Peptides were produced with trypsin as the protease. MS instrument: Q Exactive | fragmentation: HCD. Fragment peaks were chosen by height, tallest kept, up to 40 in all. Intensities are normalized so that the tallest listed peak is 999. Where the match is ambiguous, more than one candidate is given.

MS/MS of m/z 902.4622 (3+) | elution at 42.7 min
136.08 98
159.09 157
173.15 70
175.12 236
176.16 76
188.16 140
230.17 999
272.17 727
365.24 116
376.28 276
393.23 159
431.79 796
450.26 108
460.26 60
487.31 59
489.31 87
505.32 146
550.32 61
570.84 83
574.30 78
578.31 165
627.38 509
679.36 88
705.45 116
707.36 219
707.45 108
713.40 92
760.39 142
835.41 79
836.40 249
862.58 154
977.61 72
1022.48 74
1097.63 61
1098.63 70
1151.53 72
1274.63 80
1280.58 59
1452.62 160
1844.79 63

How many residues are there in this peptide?
It has 16 residues.

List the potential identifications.
1. (+229.16)-YGQEQ(+0.98)WEEGDLYDK(+229.16)EK(+229.16) 90%

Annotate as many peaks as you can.
376.28 = y1; 505.32 = y2; 862.58 = y3; 431.79 = y3^2; 977.61 = y4; 489.31 = y4^2; 570.84 = y5^2; 627.38 = y6^2; 713.40 = y8^2; 393.23 = b1; 450.26 = b2; 578.31 = b3; 707.36 = b4; 836.40 = b5; 1022.48 = b6; 1151.53 = b7; 1452.62 = b10; 487.31 = y2-H2O; 365.24 = a1; 550.32 = a3; 679.36 = a4; 136.08 = imm. Y; 159.09 = imm. W; 230.17 = intact tag

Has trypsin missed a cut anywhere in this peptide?
1 (after K14).